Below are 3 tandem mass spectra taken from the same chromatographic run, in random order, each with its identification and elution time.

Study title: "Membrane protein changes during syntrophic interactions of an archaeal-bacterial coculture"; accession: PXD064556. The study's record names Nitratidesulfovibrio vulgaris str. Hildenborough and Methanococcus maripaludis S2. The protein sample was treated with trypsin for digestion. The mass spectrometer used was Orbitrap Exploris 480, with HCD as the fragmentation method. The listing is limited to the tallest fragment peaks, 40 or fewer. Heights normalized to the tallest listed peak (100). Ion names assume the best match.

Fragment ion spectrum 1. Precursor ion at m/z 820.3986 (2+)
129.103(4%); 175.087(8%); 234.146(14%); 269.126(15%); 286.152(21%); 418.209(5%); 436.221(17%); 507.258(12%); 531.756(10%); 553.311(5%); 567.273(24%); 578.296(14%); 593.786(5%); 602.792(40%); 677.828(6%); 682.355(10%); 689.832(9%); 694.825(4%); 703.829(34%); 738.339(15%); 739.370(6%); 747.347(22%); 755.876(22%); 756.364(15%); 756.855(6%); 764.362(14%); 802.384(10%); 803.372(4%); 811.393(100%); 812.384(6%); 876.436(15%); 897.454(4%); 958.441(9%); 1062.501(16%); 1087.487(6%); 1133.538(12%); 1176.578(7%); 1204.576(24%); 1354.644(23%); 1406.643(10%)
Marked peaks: y2 = 234.146, y3 = 436.221, y4 = 507.258, y5 = 578.296, y7 = 764.362, y9 = 958.441, y10 = 1087.487, y11^2+ = 593.786, y13 = 1354.644, y13^2+ = 677.828, y14^2+ = 755.876, b2 = 286.152, b5 = 553.311, b6 = 682.355, b7 = 739.370, b8 = 876.436, b10 = 1062.501, b10^2+ = 531.756, b11 = 1133.538, b11^2+ = 567.273, b12 = 1204.576, b12^2+ = 602.792, b13 = 1406.643, b13^2+ = 703.829, b14^2+ = 747.347, y1-18 = 129.103, y3-18 = 418.209, b2-17 = 269.126, b13-18^2+ = 694.825, b14-18^2+ = 738.339, a12 = 1176.578, precursor-18^2+ = 811.393
Leading candidate: ERPAVEGHGEAAW[Oxidation]SK (0.90)
RT: 9.9 min

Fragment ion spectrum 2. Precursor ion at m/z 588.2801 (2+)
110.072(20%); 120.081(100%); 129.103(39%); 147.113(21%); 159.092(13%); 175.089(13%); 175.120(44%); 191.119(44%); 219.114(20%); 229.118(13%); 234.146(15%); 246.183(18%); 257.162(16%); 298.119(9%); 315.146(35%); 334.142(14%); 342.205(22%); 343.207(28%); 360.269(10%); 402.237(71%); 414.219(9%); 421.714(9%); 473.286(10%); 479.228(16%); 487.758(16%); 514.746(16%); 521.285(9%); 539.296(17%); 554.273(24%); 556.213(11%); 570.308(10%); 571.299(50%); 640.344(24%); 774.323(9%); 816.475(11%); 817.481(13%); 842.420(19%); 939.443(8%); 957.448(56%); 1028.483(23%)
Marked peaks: y1 = 147.113, y2 = 234.146, y4 = 402.237, y5 = 539.296, y6 = 640.344, y7 = 842.420, y7^2+ = 421.714, y8 = 957.448, y8^2+ = 479.228, y9 = 1028.483, y9^2+ = 514.746, b2 = 219.114, b3 = 334.142, b6 = 774.323, y1-18 = 129.103, y5-18 = 521.285, y8-18 = 939.443, a2 = 191.119, imm. H = 110.072, imm. F = 120.081, imm. W = 159.092
Leading candidate: FADW[Oxidation]THPASK (0.90)
RT: 13.1 min

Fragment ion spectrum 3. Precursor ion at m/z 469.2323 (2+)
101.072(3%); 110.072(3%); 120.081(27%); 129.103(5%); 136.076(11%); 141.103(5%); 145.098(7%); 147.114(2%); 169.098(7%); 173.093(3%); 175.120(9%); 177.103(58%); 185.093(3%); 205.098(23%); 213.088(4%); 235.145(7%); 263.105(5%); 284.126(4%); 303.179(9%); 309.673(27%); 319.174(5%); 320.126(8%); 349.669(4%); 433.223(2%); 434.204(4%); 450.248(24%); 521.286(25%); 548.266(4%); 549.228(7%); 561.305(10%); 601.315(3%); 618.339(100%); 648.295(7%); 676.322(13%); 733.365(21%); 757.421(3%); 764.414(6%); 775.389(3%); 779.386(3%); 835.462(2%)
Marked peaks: y1 = 175.120, y3 = 303.179, y4 = 450.248, y5 = 521.286, y6 = 618.339, y6^2+ = 309.673, y7 = 733.365, b2 = 205.098, b3 = 320.126, y4-17 = 433.223, y6-17 = 601.315, a2 = 177.103, int(PA-28) = 141.103, int(PA) = 169.098, int(DP-28) = 185.093, int(DP) = 213.088, int(FD) = 263.105, int(DPA) = 284.126, imm. F = 120.081
Leading candidate: GFDPAFGAR (0.99)
RT: 23.4 min